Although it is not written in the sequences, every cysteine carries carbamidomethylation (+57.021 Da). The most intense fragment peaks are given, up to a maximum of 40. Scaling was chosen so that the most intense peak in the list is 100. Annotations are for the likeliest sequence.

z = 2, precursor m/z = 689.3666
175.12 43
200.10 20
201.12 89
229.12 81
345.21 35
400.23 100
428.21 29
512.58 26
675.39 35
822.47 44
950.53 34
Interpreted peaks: 175.12 y1, 200.10 AQ internal, 201.12 a2, 229.12 b2, 400.23 y3, 428.21 b4, 675.39 y5, 822.47 y6, 950.53 y7
Best candidate: DLAQQFFKPQR (99%)
Calculated monoisotopic mass: 1376.7201 Da; Intensity explained: 89%; Cleavages seen: 6 of 10; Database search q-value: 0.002; Measured neutral mass: 1376.719 Da; Stretches of unproven order: D1-L2, A3-Q4, F7-K8, P9-Q10

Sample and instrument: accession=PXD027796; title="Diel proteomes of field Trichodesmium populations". Experimental condition: organism: Trichodesmium; material: colonies of mixed morphology; setting: open ocean surface, subtropical Atlantic; extract: SDS protein extract, tryptic digest. The proteins were cleaved with trypsin. Instrument | Q Exactive HF.